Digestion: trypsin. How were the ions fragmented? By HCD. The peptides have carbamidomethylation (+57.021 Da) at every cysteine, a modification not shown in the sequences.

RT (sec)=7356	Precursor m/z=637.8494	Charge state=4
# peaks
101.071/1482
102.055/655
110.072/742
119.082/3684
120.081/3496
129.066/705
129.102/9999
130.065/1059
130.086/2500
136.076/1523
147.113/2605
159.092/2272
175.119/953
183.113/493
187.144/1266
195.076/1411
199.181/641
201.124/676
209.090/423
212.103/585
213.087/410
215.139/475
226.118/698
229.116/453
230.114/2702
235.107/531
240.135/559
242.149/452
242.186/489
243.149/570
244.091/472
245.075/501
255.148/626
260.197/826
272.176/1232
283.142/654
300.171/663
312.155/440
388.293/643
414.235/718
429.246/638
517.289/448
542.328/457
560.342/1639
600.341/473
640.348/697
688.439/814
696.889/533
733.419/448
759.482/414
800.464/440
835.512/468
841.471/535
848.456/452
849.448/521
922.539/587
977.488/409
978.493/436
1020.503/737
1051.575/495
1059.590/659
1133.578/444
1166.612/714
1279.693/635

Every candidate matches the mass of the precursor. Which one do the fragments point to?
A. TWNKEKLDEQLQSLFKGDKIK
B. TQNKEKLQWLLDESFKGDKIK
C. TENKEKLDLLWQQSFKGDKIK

B, which is TQNKEKLQWLLDESFKGDKIK.

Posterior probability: 0.99
Fragment assignments:
101.071,imm. Q
102.055,imm. E
120.081,imm. F
129.102,y1-18
130.086,y1-17
147.113,y1
159.092,imm. W
212.103,b2-18
213.087,b2-17
230.114,b2
242.186,y2-18
260.197,y2
388.293,y3
414.235,internal-GDKI
429.246,internal-KGDK
517.289,y9-18^2
542.328,y5-18
560.342,y5
640.348,y11^2
688.439,y6
696.889,y12^2
835.512,y7
922.539,y8
1051.575,y9
1166.612,y10
1279.693,y11